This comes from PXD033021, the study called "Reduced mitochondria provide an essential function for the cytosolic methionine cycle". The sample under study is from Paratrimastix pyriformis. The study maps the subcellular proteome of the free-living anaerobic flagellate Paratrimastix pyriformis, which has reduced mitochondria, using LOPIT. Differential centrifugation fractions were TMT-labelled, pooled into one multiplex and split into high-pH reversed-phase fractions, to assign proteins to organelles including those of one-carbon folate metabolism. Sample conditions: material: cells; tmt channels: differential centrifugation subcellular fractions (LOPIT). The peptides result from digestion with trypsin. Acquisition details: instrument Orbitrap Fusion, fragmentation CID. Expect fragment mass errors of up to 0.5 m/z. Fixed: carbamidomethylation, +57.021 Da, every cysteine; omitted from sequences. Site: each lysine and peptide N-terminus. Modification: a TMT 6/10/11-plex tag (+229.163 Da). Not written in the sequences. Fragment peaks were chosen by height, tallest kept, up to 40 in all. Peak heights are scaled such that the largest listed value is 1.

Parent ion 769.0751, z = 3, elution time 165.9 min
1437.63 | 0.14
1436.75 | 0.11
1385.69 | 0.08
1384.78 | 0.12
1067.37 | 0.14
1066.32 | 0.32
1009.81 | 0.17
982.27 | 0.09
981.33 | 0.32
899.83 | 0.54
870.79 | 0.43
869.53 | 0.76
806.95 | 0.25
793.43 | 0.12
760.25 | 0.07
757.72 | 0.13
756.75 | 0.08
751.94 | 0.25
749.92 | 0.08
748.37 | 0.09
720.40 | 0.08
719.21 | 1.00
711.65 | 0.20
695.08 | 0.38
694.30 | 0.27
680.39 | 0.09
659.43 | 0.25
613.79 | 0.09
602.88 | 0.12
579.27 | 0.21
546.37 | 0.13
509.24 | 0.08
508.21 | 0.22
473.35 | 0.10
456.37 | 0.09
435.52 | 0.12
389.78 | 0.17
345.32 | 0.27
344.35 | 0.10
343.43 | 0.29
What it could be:
1) IPGLCVPLCCLVDAYGIR (prob. 99%)
Calculated monoisotopic mass: 2304.1995 Da | Mass error: +1.7 ppm | Explained intensity: 59% | Cleavages seen: 9 of 17 | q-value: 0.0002 | Protein's organism: Paratrimastix pyriformis | Residues the ladder does not order: P2-V6, P7-L8, C9-L11, I17-R18
Fragment matches: 343.43: b1 | 345.32: y3 | 435.52: b6(2+) | 508.21: y4 | 509.24: y4 M+1 | 579.27: y5 | 613.79: y10(2+) | 694.30: y6 | 719.21: y12(2+) | 756.75: b11(2+) | 760.25: y13-NH3(2+) | 793.43: y7 | 869.53: b6 | 899.83: b14(2+) | 981.33: b15(2+) | 1009.81: b16(2+) | 1066.32: b17(2+) or y9 | 1436.75: y12